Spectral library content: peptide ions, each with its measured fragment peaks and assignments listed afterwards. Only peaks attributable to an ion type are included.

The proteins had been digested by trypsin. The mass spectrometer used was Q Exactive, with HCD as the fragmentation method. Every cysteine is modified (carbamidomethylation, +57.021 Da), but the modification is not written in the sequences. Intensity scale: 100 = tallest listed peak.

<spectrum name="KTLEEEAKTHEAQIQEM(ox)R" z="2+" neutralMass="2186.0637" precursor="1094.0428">
<ms2>
  <pt moz="157.109" rel_int="1.60" label="y1-H2O"/>
  <pt moz="175.119" rel_int="11.65" label="y1"/>
  <pt moz="213.125" rel_int="2.21" label="b2-NH3"/>
  <pt moz="258.157" rel_int="8.63" label="y2-CH4SO"/>
  <pt moz="322.156" rel_int="8.39" label="y2"/>
  <pt moz="325.224" rel_int="1.79" label="b3-H2O"/>
  <pt moz="451.205" rel_int="1.64" label="y3"/>
  <pt moz="472.279" rel_int="3.00" label="b4"/>
  <pt moz="515.260" rel_int="2.87" label="y4-CH4SO"/>
  <pt moz="579.261" rel_int="6.94" label="y4"/>
  <pt moz="601.322" rel_int="7.86" label="b5"/>
  <pt moz="692.342" rel_int="2.43" label="y5"/>
  <pt moz="730.362" rel_int="7.54" label="b6"/>
  <pt moz="756.403" rel_int="5.43" label="y6-CH4SO"/>
  <pt moz="801.403" rel_int="10.16" label="b7"/>
  <pt moz="827.442" rel_int="7.32" label="y7-CH4SO"/>
  <pt moz="891.434" rel_int="5.80" label="y7"/>
  <pt moz="929.496" rel_int="10.77" label="b8"/>
  <pt moz="956.485" rel_int="7.95" label="y8-CH4SO"/>
  <pt moz="998.489" rel_int="4.76" label="b17-NH3^2"/>
  <pt moz="1020.480" rel_int="5.87" label="y8"/>
  <pt moz="1029.981" rel_int="2.70" label="y17^2"/>
  <pt moz="1030.523" rel_int="7.63" label="b9"/>
  <pt moz="1062.043" rel_int="100.00" label="p-CH4SO^2"/>
  <pt moz="1085.031" rel_int="8.46" label="p-H2O^2"/>
  <pt moz="1085.537" rel_int="20.35" label="p-NH3^2"/>
  <pt moz="1157.537" rel_int="6.85" label="y9"/>
  <pt moz="1167.598" rel_int="2.73" label="b10"/>
  <pt moz="1194.581" rel_int="14.47" label="y10-CH4SO"/>
  <pt moz="1258.591" rel_int="10.34" label="y10"/>
  <pt moz="1296.643" rel_int="2.89" label="b11"/>
  <pt moz="1322.683" rel_int="8.54" label="y11-CH4SO"/>
  <pt moz="1386.666" rel_int="2.87" label="y11"/>
  <pt moz="1608.807" rel_int="2.46" label="b14"/>
</ms2>
</spectrum>
How sure: 99%

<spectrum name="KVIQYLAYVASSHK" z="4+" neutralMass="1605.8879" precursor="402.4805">
<ms2>
  <pt moz="101.072" rel_int="5.68" label="immonium Q"/>
  <pt moz="110.072" rel_int="11.14" label="immonium H"/>
  <pt moz="129.103" rel_int="17.35" label="y1-H2O"/>
  <pt moz="130.087" rel_int="3.61" label="y1-NH3"/>
  <pt moz="136.076" rel_int="100.00" label="immonium Y"/>
  <pt moz="147.113" rel_int="4.81" label="y1"/>
  <pt moz="210.161" rel_int="1.79" label="b2-H2O"/>
  <pt moz="228.171" rel_int="2.64" label="b2"/>
  <pt moz="266.162" rel_int="4.51" label="y2-H2O"/>
  <pt moz="284.172" rel_int="6.92" label="y2"/>
  <pt moz="312.131" rel_int="1.64" label="int(SSH)"/>
  <pt moz="314.676" rel_int="2.04" label="y6^2"/>
  <pt moz="323.245" rel_int="1.99" label="b3-H2O"/>
  <pt moz="334.177" rel_int="2.45" label="int(AYV)"/>
  <pt moz="341.255" rel_int="4.77" label="b3"/>
  <pt moz="348.193" rel_int="2.55" label="int(YLA)"/>
  <pt moz="371.203" rel_int="3.15" label="y3"/>
  <pt moz="383.168" rel_int="3.04" label="int(ASSH)"/>
  <pt moz="396.207" rel_int="2.04" label="y7^2"/>
  <pt moz="431.724" rel_int="2.40" label="y8^2"/>
  <pt moz="452.288" rel_int="3.36" label="b4-NH3"/>
  <pt moz="458.236" rel_int="7.75" label="y4"/>
  <pt moz="511.264" rel_int="3.37" label="y5-H2O"/>
  <pt moz="529.274" rel_int="20.84" label="y5"/>
  <pt moz="604.385" rel_int="1.86" label="a5"/>
  <pt moz="610.332" rel_int="1.84" label="y6-H2O"/>
  <pt moz="615.353" rel_int="3.35" label="b5-NH3"/>
  <pt moz="628.343" rel_int="14.42" label="y6"/>
  <pt moz="632.378" rel_int="6.55" label="b5"/>
  <pt moz="791.408" rel_int="4.24" label="y7"/>
  <pt moz="862.442" rel_int="3.02" label="y8"/>
</ms2>
</spectrum>
How sure: 99%

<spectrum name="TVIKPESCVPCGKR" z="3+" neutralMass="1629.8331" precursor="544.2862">
<ms2>
  <pt moz="102.056" rel_int="5.51" label="immonium E"/>
  <pt moz="112.087" rel_int="2.42" label="immonium R-NH3"/>
  <pt moz="133.043" rel_int="9.50" label="immonium C(cam)"/>
  <pt moz="158.093" rel_int="3.65" label="y1-NH3"/>
  <pt moz="173.129" rel_int="100.00" label="a2"/>
  <pt moz="175.119" rel_int="22.96" label="y1"/>
  <pt moz="201.124" rel_int="30.47" label="b2"/>
  <pt moz="309.163" rel_int="19.58" label="y5^2"/>
  <pt moz="314.135" rel_int="4.62" label="int(PES)"/>
  <pt moz="314.207" rel_int="3.28" label="b3"/>
  <pt moz="360.236" rel_int="5.62" label="y3"/>
  <pt moz="474.168" rel_int="4.43" label="int(PESC)"/>
  <pt moz="520.268" rel_int="10.50" label="y4"/>
  <pt moz="595.273" rel_int="14.39" label="y10^2"/>
  <pt moz="600.291" rel_int="4.46" label="y5-NH3"/>
  <pt moz="617.320" rel_int="71.48" label="y5"/>
  <pt moz="659.324" rel_int="5.58" label="y11^2"/>
  <pt moz="707.350" rel_int="9.91" label="y12-NH3^2"/>
  <pt moz="716.383" rel_int="6.15" label="y6"/>
  <pt moz="915.459" rel_int="4.41" label="b8"/>
  <pt moz="963.457" rel_int="5.39" label="y8"/>
  <pt moz="1189.548" rel_int="7.60" label="y10"/>
</ms2>
</spectrum>
How sure: 99%

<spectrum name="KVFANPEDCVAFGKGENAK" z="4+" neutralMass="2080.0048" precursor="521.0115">
<ms2>
  <pt moz="101.108" rel_int="5.18" label="a1"/>
  <pt moz="102.056" rel_int="10.63" label="immonium E"/>
  <pt moz="120.081" rel_int="77.14" label="immonium F"/>
  <pt moz="129.103" rel_int="100.00" label="y1-H2O"/>
  <pt moz="130.087" rel_int="21.24" label="y1-NH3"/>
  <pt moz="133.044" rel_int="9.89" label="immonium C(cam)"/>
  <pt moz="147.113" rel_int="33.68" label="y1"/>
  <pt moz="200.140" rel_int="8.33" label="y2-H2O"/>
  <pt moz="201.124" rel_int="10.58" label="y2-NH3"/>
  <pt moz="211.144" rel_int="4.84" label="b2-NH3"/>
  <pt moz="218.150" rel_int="7.20" label="y2"/>
  <pt moz="228.172" rel_int="4.78" label="b2"/>
  <pt moz="342.132" rel_int="7.14" label="int(PED)"/>
  <pt moz="375.135" rel_int="6.10" label="int(DCV)"/>
  <pt moz="375.240" rel_int="7.11" label="b3"/>
  <pt moz="425.725" rel_int="6.27" label="y8^2"/>
  <pt moz="446.275" rel_int="10.45" label="b4"/>
  <pt moz="507.905" rel_int="6.37" label="y14^3"/>
  <pt moz="508.236" rel_int="7.99" label="y14^3 isotope"/>
  <pt moz="518.257" rel_int="15.20" label="y5"/>
  <pt moz="543.295" rel_int="28.35" label="b5-NH3"/>
  <pt moz="560.323" rel_int="11.60" label="b5"/>
  <pt moz="648.306" rel_int="9.70" label="y12^2"/>
  <pt moz="686.342" rel_int="5.26" label="y7-NH3"/>
  <pt moz="703.376" rel_int="20.81" label="y7"/>
  <pt moz="703.824" rel_int="8.31" label="y13-H2O^2"/>
  <pt moz="850.443" rel_int="13.35" label="y8"/>
  <pt moz="904.458" rel_int="42.81" label="y9-NH3"/>
  <pt moz="921.478" rel_int="17.16" label="y9"/>
</ms2>
</spectrum>
How sure: 99%

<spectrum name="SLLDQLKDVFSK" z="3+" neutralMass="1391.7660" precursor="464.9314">
<ms2>
  <pt moz="101.072" rel_int="11.83" label="immonium Q"/>
  <pt moz="120.081" rel_int="49.15" label="immonium F"/>
  <pt moz="129.103" rel_int="34.33" label="y1-H2O"/>
  <pt moz="130.087" rel_int="11.43" label="y1-NH3"/>
  <pt moz="147.113" rel_int="18.01" label="y1"/>
  <pt moz="173.129" rel_int="100.00" label="a2"/>
  <pt moz="183.113" rel_int="3.40" label="b2-H2O"/>
  <pt moz="187.108" rel_int="32.67" label="int(DV-CO)"/>
  <pt moz="199.181" rel_int="4.76" label="int(LL-CO)"/>
  <pt moz="201.124" rel_int="19.06" label="b2"/>
  <pt moz="207.113" rel_int="1.36" label="int(FS-CO)"/>
  <pt moz="214.156" rel_int="1.41" label="int(QL-CO)"/>
  <pt moz="215.104" rel_int="3.98" label="int(DV)"/>
  <pt moz="216.135" rel_int="3.40" label="y2-H2O"/>
  <pt moz="227.176" rel_int="1.22" label="int(LL)"/>
  <pt moz="229.118" rel_int="5.32" label="int(LD)"/>
  <pt moz="234.145" rel_int="14.38" label="y2"/>
  <pt moz="235.107" rel_int="2.62" label="int(FS)"/>
  <pt moz="242.150" rel_int="2.55" label="int(QL)"/>
  <pt moz="242.187" rel_int="1.35" label="int(LK)"/>
  <pt moz="244.093" rel_int="8.05" label="int(DQ)"/>
  <pt moz="244.130" rel_int="1.38" label="int(KD)"/>
  <pt moz="357.177" rel_int="10.53" label="int(LDQ)"/>
  <pt moz="381.216" rel_int="4.99" label="y3"/>
  <pt moz="473.772" rel_int="3.84" label="y8-H2O^2"/>
  <pt moz="474.268" rel_int="8.47" label="y8-NH3^2"/>
  <pt moz="480.284" rel_int="5.07" label="y4"/>
  <pt moz="482.777" rel_int="2.83" label="y8^2"/>
  <pt moz="490.269" rel_int="1.29" label="int(KDVF)"/>
  <pt moz="540.292" rel_int="10.14" label="y9^2"/>
  <pt moz="577.296" rel_int="1.42" label="y5-H2O"/>
  <pt moz="588.321" rel_int="1.16" label="y10-NH3^2"/>
  <pt moz="595.310" rel_int="5.36" label="y5"/>
  <pt moz="596.833" rel_int="12.24" label="y10^2"/>
  <pt moz="836.490" rel_int="4.24" label="y7"/>
  <pt moz="964.548" rel_int="1.27" label="y8"/>
</ms2>
</spectrum>
How sure: 99%

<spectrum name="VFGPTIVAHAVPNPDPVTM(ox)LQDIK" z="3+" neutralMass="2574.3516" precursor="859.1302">
<ms2>
  <pt moz="101.072" rel_int="11.57" label="immonium Q"/>
  <pt moz="110.072" rel_int="26.64" label="immonium H"/>
  <pt moz="120.081" rel_int="100.00" label="immonium F"/>
  <pt moz="129.103" rel_int="44.31" label="y1-H2O"/>
  <pt moz="130.087" rel_int="15.78" label="y1-NH3"/>
  <pt moz="143.118" rel_int="8.70" label="int(VA-CO)"/>
  <pt moz="147.113" rel_int="25.85" label="y1"/>
  <pt moz="155.082" rel_int="5.65" label="int(GP)"/>
  <pt moz="169.134" rel_int="19.65" label="int(VP-CO)"/>
  <pt moz="171.114" rel_int="7.23" label="int(VA)"/>
  <pt moz="181.097" rel_int="4.63" label="int(PT-H2O)"/>
  <pt moz="184.108" rel_int="9.88" label="int(PN-CO)"/>
  <pt moz="185.093" rel_int="12.40" label="int(PD-CO)"/>
  <pt moz="197.129" rel_int="14.33" label="int(VP)"/>
  <pt moz="199.109" rel_int="5.57" label="int(PT)"/>
  <pt moz="201.124" rel_int="13.53" label="int(VT)"/>
  <pt moz="205.099" rel_int="5.51" label="int(FG)"/>
  <pt moz="209.105" rel_int="5.00" label="int(AH)"/>
  <pt moz="212.103" rel_int="50.98" label="int(PN)"/>
  <pt moz="213.088" rel_int="24.28" label="int(PD)"/>
  <pt moz="215.140" rel_int="4.97" label="int(TI)"/>
  <pt moz="219.150" rel_int="63.18" label="a2"/>
  <pt moz="229.118" rel_int="7.81" label="int(DI)"/>
  <pt moz="242.150" rel_int="5.97" label="int(LQ)"/>
  <pt moz="247.145" rel_int="21.31" label="b2"/>
  <pt moz="256.131" rel_int="5.20" label="int(GPT)"/>
  <pt moz="260.197" rel_int="16.82" label="y2"/>
  <pt moz="280.141" rel_int="4.96" label="int(AHA)"/>
  <pt moz="304.165" rel_int="6.11" label="b3"/>
  <pt moz="308.173" rel_int="5.04" label="int(VAH)"/>
  <pt moz="311.174" rel_int="4.78" label="int(VPN)"/>
  <pt moz="375.226" rel_int="5.54" label="y3"/>
  <pt moz="379.207" rel_int="10.82" label="int(VAHA)"/>
  <pt moz="424.183" rel_int="18.21" label="int(PNPD)"/>
  <pt moz="497.285" rel_int="6.65" label="b10^2"/>
  <pt moz="503.285" rel_int="4.71" label="y4"/>
  <pt moz="530.790" rel_int="25.24" label="y9^2"/>
  <pt moz="616.361" rel_int="5.67" label="y5"/>
  <pt moz="636.830" rel_int="8.31" label="y11^2"/>
  <pt moz="742.374" rel_int="6.45" label="y13^2"/>
  <pt moz="800.453" rel_int="8.09" label="y7-CH4SO"/>
  <pt moz="864.450" rel_int="19.03" label="y7"/>
  <pt moz="922.526" rel_int="6.45" label="b9"/>
  <pt moz="993.557" rel_int="21.22" label="b10"/>
  <pt moz="996.577" rel_int="24.82" label="y9-CH4SO"/>
  <pt moz="1060.575" rel_int="45.34" label="y9"/>
  <pt moz="1092.623" rel_int="27.98" label="b11"/>
  <pt moz="1175.586" rel_int="5.47" label="y10"/>
  <pt moz="1208.656" rel_int="5.75" label="y11-CH4SO"/>
  <pt moz="1272.669" rel_int="10.70" label="y11"/>
  <pt moz="1303.717" rel_int="6.51" label="b13"/>
  <pt moz="1419.744" rel_int="5.10" label="y13-CH4SO"/>
  <pt moz="1483.750" rel_int="10.47" label="y13"/>
</ms2>
</spectrum>
How sure: 99%